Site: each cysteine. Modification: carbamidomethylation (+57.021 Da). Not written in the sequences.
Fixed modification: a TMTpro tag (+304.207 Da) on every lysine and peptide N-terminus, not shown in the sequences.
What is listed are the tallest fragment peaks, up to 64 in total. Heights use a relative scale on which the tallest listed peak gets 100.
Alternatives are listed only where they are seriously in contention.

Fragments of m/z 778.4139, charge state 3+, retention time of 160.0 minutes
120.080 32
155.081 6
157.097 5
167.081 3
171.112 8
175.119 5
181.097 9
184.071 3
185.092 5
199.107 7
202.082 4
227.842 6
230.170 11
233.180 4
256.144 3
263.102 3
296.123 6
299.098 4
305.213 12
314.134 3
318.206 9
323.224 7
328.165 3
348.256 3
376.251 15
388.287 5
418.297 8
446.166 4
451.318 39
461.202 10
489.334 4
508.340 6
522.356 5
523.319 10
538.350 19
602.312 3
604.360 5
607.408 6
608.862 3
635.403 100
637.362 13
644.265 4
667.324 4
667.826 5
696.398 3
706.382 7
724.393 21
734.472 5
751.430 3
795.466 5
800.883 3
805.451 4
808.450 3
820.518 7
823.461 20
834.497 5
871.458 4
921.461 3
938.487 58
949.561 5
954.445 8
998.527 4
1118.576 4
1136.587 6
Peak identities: 451.318 = y1+ +K; 538.350 = y2+ +S; 635.403 = y3+ +P; 318.206 = y3++; 734.472 = y4+ +V; 376.251 = b1+ +A; 523.319 = b2+ +F; 637.362 = b3+ +N; 724.393 = b4+ +S; 823.461 = b5+ +V; 938.487 = b6+ +D; 1136.587 = b8+ +PT; 706.382 = b4-H2O+; 805.451 = b5-H2O+; 921.461 = b6-NH3+; 1118.576 = b8-H2O+; 348.256 = a1+; 696.398 = a4+; 795.466 = a5+; 157.097 = int(PS-CO); 167.081 = int(PS-H2O); 171.112 = int(PT-CO); 181.097 = int(PT-H2O); 184.071 = int(NS-H2O); 185.092 = int(PS); 199.107 = int(PT); 202.082 = int(NS); 263.102 = int(FD); 296.123 = int(DPT-H2O); 314.134 = int(DPT); 461.202 = int(DPTF); 120.080 = F immonium; 305.213 = cleaved tag
Putative peptide: AFNSVDPTFDNSVPSK - firm
Elemental formula: C92[13C]14H163N21[15N]4O33
Mass error: +0.1 ppm
Cleavages seen: 11 of 15
Taxon: Homo sapiens
Neutral mass: 2332.220 Da

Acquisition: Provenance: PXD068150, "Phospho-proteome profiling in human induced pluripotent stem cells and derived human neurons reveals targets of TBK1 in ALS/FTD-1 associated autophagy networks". organism=Homo sapiens. The digest was prepared with trypsin. Fragment ions were generated by HCD.